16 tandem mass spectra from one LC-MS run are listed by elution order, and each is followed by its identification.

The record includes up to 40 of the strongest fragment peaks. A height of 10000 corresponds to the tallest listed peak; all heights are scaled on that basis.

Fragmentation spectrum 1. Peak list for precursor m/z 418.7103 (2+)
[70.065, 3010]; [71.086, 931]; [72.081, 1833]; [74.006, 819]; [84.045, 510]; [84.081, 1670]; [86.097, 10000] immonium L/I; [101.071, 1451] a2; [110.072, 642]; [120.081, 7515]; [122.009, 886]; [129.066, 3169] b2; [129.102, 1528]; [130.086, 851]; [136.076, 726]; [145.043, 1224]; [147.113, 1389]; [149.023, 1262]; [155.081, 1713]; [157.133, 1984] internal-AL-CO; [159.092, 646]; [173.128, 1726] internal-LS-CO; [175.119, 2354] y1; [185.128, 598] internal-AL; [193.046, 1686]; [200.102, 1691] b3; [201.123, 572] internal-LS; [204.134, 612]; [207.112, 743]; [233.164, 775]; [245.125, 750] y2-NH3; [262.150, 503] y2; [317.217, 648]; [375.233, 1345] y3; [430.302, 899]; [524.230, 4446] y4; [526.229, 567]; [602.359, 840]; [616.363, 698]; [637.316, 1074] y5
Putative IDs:
  AGALC[+45.9877]LSR - very likely
Protein match: Alpha-2-macroglobulin (A2M, Q7SIH1)
Taxon: Bos taurus

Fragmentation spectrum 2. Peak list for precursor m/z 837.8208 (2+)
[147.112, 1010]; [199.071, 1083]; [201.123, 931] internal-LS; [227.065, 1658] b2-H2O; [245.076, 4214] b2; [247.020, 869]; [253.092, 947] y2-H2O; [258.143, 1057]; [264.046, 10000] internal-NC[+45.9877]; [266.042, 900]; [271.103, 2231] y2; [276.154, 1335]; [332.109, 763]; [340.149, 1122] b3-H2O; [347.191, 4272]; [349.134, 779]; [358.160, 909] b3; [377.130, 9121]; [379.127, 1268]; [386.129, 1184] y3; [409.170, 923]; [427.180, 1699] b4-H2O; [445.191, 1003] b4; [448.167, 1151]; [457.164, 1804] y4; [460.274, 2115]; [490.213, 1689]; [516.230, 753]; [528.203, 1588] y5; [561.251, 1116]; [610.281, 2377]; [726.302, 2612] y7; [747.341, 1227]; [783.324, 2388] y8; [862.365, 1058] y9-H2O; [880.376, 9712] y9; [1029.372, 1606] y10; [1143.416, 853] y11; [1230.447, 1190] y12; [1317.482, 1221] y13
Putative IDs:
  EDLSSNC[+45.9877]PGPTAADHD - very likely

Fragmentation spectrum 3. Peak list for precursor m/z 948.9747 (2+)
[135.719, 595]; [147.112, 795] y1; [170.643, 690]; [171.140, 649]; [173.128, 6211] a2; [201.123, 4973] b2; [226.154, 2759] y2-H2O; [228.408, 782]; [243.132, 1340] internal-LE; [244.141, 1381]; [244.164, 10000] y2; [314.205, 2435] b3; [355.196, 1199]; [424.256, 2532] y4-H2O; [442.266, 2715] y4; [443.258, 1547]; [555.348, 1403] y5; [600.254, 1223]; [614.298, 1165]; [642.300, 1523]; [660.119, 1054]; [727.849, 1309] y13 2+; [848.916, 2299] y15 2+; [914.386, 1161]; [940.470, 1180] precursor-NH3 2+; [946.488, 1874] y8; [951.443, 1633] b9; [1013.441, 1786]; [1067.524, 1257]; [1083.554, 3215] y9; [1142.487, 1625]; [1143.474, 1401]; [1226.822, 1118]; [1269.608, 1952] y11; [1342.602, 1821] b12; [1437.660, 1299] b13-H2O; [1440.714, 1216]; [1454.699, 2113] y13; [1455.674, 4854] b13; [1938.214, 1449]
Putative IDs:
  SLLEGQDAHYNNLPTPK - near certain
Calculated mass: 1895.9377 Da
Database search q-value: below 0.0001
Protein match: Keratin, type I cytoskeletal 19 (KRT14, A0A8I3NXE8)
Taxon: Canis lupus
Order not shown by the fragments: S1-L2, G5-Q6, D7-A8, Y10-N12, P14-T15

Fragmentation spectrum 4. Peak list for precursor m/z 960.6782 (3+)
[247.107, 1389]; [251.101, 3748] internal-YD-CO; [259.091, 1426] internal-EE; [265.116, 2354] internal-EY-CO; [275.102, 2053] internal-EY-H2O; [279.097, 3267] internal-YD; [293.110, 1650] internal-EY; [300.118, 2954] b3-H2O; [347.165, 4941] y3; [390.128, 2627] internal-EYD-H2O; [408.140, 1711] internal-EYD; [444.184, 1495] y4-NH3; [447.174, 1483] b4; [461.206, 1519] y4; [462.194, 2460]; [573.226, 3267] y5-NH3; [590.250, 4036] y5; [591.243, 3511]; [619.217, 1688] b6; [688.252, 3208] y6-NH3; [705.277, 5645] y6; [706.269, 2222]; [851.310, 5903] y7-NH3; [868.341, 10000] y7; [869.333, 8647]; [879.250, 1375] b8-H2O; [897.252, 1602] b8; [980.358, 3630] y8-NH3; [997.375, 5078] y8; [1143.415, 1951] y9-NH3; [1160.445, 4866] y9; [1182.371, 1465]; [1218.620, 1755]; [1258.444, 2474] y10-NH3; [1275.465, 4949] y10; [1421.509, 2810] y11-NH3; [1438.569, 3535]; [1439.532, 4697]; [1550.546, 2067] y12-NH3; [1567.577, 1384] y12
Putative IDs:
  STEEGDC[+45.9877]ETDSLEYDYEYDENGDR - very likely
Protein match: mitogen-activated protein kinase kinase kinase (MAP3K5, A0A8C0M897)
Taxon: Canis lupus

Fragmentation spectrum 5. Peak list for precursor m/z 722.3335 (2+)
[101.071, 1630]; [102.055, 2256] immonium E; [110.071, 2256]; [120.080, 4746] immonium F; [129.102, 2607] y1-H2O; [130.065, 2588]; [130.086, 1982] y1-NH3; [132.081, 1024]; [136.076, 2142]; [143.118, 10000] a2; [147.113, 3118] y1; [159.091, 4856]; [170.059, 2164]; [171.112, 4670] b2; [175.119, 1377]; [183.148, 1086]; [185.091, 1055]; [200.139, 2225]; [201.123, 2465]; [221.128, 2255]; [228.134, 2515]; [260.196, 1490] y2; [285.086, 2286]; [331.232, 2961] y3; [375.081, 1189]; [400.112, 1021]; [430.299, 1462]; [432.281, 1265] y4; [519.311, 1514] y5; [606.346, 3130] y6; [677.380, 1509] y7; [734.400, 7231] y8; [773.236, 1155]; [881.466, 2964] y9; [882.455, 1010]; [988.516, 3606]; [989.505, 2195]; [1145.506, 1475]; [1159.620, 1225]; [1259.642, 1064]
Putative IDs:
  GLEC[+45.9877]NFGASSTALK - very likely
Protein match: CCN family member 1 (CCN1, A0A8C0NHR9)
Taxon: Canis lupus

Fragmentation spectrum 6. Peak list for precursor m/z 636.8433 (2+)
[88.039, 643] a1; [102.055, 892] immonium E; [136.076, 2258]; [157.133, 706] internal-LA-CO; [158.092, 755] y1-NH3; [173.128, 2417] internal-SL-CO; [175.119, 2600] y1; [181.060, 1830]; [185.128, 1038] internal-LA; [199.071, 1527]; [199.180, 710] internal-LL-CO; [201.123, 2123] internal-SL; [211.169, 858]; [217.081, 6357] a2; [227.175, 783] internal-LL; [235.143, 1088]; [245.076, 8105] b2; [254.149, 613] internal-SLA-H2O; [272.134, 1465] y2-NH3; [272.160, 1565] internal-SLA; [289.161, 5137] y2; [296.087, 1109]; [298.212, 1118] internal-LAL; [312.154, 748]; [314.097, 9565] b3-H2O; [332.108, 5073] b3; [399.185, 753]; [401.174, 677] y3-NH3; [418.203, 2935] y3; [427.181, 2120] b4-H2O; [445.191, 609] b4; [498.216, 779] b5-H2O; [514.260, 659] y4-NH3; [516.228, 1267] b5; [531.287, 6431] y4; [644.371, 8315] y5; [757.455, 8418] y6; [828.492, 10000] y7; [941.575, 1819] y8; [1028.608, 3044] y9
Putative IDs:
  DESLALLIENR - near certain
Calculated mass: 1271.6721 Da
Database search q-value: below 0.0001
Order not shown by the fragments: D1-E2

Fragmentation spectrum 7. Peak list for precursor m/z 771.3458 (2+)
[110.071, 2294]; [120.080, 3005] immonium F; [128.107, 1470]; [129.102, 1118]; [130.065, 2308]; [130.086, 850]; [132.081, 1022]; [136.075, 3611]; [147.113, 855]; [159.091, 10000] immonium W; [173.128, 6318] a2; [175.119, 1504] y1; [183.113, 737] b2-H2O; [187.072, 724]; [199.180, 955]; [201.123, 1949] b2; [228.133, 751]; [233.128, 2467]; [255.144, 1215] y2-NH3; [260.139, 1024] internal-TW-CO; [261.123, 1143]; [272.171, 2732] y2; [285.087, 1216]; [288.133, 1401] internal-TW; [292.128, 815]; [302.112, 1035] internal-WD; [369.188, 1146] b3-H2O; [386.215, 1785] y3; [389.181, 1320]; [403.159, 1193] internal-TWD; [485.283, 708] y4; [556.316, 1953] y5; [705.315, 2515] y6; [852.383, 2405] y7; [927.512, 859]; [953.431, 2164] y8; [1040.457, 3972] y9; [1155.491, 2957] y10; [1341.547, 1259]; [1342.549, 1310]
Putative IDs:
  VTWDSTFC[+45.9877]AVNPR - very likely

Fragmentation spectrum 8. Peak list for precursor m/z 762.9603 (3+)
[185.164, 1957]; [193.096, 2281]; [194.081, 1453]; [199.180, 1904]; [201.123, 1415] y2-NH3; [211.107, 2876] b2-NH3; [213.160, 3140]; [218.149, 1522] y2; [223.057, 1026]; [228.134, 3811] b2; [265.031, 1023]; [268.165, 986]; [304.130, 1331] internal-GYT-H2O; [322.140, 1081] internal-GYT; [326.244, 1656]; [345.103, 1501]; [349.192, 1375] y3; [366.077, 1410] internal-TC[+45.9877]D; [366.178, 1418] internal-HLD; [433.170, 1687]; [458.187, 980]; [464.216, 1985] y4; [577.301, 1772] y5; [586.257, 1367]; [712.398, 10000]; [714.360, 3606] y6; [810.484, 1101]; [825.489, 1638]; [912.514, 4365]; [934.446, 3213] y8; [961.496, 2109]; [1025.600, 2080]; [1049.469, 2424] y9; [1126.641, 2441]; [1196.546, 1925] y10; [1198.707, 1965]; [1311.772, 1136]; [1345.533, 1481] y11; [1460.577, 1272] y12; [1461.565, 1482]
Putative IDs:
  VQEGYTC[+45.9877]DC[+45.9877]FDGYHLDMAK - very likely

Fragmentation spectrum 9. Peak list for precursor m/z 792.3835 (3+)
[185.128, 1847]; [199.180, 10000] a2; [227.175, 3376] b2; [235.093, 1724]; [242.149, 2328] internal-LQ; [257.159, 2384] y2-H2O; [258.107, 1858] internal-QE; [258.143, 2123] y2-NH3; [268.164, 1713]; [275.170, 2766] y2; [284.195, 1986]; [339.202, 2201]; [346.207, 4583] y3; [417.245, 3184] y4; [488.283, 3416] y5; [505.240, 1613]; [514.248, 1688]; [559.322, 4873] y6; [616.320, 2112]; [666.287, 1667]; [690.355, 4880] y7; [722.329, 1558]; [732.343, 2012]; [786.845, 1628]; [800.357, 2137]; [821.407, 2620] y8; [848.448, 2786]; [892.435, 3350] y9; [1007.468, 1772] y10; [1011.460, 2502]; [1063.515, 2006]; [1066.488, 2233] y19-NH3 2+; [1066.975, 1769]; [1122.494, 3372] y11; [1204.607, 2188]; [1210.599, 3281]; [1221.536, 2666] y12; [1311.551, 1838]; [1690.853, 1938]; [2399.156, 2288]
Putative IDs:
  ILQEYIEHQVDDAMMAAAAQK - near certain
Calculated mass: 2374.1297 Da
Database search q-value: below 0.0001
Protein match: Asparagine synthetase [glutamine-hydrolyzing] (ASNS, A0A8P0PR34)
Taxon: Canis lupus
Order not shown by the fragments: Q3-Q9, Q20-K21

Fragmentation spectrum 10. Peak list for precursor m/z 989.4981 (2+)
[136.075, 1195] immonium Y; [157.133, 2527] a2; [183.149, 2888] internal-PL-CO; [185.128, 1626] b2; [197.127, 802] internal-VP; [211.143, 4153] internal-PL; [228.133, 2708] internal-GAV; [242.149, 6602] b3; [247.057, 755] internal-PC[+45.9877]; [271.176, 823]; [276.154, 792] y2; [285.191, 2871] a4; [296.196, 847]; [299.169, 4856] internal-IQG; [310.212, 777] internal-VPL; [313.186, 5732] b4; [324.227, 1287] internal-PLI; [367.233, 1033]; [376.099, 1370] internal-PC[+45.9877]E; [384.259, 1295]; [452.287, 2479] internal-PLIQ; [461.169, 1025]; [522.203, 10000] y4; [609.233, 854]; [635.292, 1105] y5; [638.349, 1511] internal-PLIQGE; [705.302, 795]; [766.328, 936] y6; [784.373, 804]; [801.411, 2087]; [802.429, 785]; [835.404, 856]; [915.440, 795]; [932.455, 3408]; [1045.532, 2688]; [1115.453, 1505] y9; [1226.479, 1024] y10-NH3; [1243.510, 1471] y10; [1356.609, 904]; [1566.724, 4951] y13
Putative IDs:
  AIGAVPLIQGEYMIPC[+45.9877]EK - very likely

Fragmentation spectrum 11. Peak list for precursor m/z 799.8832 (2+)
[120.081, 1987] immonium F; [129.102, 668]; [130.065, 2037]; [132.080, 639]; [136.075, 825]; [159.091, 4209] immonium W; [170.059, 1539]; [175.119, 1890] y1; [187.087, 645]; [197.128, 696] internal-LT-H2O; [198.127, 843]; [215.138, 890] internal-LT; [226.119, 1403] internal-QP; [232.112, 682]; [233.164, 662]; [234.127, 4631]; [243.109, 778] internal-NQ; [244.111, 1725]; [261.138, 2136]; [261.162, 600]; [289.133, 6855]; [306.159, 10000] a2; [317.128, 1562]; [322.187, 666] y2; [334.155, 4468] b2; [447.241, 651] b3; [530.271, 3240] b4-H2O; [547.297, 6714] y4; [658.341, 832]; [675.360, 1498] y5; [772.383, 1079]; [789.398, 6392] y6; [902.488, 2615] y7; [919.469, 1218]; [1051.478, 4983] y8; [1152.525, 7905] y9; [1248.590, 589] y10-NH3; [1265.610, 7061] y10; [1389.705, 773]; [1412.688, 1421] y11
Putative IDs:
  WFLTC[+45.9877]INQPQFR - very likely

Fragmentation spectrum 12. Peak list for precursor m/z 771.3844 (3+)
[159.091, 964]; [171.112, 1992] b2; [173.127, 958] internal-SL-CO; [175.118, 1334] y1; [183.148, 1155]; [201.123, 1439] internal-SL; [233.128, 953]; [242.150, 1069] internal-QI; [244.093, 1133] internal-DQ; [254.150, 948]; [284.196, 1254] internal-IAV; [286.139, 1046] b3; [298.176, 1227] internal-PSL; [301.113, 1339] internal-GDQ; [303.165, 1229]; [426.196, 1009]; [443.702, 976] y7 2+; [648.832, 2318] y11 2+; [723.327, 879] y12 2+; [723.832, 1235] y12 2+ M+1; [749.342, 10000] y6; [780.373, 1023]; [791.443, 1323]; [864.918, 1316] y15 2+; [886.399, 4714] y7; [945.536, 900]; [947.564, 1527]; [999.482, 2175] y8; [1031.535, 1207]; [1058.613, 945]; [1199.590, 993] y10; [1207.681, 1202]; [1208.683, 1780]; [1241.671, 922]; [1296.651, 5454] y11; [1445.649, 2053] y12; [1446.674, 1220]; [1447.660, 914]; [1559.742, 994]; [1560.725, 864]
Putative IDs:
  LGDQGIAVLC[+45.9877]PSLLHPSC[+45.9877]QIR - very likely
Protein match: Ribonuclease/angiogenin inhibitor 1 (RNH1, A0A8C0TL53)
Taxon: Canis lupus

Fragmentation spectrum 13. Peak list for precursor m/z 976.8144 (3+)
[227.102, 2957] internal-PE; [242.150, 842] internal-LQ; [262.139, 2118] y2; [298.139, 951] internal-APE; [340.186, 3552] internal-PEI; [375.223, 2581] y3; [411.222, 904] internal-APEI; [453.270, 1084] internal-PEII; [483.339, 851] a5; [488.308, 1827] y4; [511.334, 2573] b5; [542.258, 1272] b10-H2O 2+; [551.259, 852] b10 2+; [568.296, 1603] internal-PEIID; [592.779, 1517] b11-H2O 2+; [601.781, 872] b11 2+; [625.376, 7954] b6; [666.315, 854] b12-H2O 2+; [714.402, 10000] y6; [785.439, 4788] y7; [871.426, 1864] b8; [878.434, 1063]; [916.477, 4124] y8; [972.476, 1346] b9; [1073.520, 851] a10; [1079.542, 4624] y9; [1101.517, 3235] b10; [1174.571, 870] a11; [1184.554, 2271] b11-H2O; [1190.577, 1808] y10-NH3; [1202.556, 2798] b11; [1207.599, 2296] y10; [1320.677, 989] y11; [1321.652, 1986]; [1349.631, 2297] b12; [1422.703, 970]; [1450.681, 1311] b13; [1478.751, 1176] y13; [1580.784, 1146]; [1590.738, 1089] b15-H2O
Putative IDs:
  RLAGINPC[+45.9877]TETFTGTLQYMAPEIIDK - very likely
Protein match: mitogen-activated protein kinase kinase kinase (MAP3K5, A0A8C0M897)
Taxon: Canis lupus

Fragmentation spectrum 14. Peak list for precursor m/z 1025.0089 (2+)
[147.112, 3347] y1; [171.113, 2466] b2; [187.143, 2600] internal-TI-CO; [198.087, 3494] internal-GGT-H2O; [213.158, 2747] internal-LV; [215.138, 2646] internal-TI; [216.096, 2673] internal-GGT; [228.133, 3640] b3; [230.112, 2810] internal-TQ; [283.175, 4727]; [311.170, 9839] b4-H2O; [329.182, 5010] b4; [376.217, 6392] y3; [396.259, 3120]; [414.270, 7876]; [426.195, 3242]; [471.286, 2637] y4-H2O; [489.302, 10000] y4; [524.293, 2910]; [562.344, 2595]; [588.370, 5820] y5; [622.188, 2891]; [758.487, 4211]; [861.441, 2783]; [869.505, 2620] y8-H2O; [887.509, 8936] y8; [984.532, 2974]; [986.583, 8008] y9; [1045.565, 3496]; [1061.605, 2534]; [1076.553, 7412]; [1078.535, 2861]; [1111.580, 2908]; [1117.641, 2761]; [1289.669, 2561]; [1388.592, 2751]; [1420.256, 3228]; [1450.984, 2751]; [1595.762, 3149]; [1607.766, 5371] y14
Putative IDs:
  LGGTIDDC[+45.9877]ELVEGLVLTQK - very likely
Protein match: T-complex protein 1 subunit delta (CCT4, A0A8C0NST9)
Taxon: Canis lupus

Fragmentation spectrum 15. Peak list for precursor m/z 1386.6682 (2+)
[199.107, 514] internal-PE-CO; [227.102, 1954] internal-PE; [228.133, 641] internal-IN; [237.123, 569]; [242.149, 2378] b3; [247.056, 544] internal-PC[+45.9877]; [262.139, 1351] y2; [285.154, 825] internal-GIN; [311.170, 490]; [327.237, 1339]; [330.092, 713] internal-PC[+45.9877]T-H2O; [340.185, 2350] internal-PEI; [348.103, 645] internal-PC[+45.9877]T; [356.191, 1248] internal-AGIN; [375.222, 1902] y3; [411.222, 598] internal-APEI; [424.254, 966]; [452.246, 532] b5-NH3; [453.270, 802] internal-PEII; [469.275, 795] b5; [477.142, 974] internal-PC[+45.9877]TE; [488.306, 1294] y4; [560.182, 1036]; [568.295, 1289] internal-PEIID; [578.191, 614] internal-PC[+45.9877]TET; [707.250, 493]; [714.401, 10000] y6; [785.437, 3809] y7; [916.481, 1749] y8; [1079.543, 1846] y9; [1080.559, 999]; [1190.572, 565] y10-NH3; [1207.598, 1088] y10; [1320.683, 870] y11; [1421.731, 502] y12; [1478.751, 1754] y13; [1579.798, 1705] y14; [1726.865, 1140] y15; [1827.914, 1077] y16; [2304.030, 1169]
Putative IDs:
  LAGINPC[+45.9877]TETFTGTLQYMAPEIIDK - very likely
Protein match: mitogen-activated protein kinase kinase kinase (MAP3K5, A0A8C0M897)
Taxon: Canis lupus

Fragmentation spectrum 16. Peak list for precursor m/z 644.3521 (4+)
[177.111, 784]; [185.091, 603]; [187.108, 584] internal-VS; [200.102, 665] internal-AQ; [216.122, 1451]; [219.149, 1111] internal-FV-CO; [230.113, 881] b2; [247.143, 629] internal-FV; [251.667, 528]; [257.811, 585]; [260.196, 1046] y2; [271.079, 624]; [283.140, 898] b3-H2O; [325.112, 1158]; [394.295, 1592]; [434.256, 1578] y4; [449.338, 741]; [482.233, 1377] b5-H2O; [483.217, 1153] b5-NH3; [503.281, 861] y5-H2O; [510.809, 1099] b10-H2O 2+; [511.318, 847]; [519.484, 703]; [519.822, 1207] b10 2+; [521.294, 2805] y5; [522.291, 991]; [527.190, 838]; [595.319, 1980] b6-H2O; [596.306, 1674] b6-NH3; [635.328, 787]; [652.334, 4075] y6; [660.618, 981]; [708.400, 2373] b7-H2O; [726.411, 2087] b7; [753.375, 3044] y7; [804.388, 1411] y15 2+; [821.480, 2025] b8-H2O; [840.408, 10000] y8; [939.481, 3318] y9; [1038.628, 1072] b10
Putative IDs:
  QTAAQLILKAISSYFVSTMSSSIK - very likely
Calculated mass: 2573.3775 Da
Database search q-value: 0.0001
Protein match: Core histone macro-H2A (MACROH2A1, A0A8C0S4U0)
Taxon: Canis lupus
Order not shown by the fragments: Q1-T2, A3-I7, L8-K9, I11-F15, I23-K24

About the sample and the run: The specimen is from Canis lupus familiaris. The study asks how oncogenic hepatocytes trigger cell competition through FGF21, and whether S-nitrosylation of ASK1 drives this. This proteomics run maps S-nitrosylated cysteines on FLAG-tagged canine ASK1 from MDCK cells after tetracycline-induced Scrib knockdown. Experimental condition: strain: MDCK; material: cells; genotype: FLAG-tagged ASK1 stable expression with tetracycline-inducible Scrib shRNA; extract: biotin switch, anti-FLAG immunoprecipitation of ASK1, trypsin digest. The digest was prepared with trypsin. The spectra were recorded on Q Exactive.